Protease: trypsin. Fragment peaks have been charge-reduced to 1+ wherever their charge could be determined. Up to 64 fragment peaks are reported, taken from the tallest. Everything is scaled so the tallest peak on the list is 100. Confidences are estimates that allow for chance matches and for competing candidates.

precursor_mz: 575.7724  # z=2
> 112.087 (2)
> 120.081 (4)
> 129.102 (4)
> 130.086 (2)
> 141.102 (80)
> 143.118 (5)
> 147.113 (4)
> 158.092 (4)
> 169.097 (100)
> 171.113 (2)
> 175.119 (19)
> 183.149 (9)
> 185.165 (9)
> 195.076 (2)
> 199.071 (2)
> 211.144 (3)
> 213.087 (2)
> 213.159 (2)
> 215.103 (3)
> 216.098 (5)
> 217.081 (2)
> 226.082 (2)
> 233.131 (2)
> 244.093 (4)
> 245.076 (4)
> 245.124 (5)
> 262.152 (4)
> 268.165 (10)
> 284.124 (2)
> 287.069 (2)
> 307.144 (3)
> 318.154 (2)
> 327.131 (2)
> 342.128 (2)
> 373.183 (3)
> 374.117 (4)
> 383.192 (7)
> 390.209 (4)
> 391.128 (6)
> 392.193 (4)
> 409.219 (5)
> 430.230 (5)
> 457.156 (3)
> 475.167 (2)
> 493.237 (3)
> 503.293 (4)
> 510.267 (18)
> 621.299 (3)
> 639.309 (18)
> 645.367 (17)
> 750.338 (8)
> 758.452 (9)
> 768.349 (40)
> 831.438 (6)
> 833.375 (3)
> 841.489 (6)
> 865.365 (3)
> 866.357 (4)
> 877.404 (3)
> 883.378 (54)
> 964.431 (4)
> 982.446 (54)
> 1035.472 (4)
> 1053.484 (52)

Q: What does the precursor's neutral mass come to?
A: It comes to 1149.530 Da, via (m/z − 1.00728) × 2.

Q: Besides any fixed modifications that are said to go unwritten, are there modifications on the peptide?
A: No modification to report.

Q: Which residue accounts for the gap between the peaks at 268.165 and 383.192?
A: The gap comes to 115.027. The residue that fits is aspartate (D), residue mass 115.027.

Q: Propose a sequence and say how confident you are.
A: PAVDEETFSR
Confidence: confident

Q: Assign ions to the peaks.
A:
175.119 → y(1)
262.152 → y(2)
409.219 → y(3)
510.267 → y(4)
639.309 → y(5)
768.349 → y(6)
883.378 → y(7)
982.446 → y(8)
1053.484 → y(9)
169.097 → b(2)
268.165 → b(3)
383.192 → b(4)
158.092 → y(1)-NH3
245.124 → y(2)-NH3
392.193 → y(3)-NH3
493.237 → y(4)-NH3
621.299 → y(5)-H2O
750.338 → y(6)-H2O
865.365 → y(7)-H2O
866.357 → y(7)-NH3
964.431 → y(8)-H2O
1035.472 → y(9)-H2O
141.102 → a(2)
143.118 → internal-AV-CO
171.113 → internal-AV
215.103 → internal-VD
217.081 → internal-DE-CO
245.076 → internal-DE
374.117 → internal-DEE
475.167 → internal-DEET
112.087 → R-NH3 immonium
120.081 → F immonium

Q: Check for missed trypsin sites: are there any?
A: No.

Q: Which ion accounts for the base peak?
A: m/z 169.097 represents b(2), namely the first 2 residues (PA), charge 1+.

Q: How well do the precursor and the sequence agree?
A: With a calculated m/z of 575.7724, the error comes to 0.0 ppm.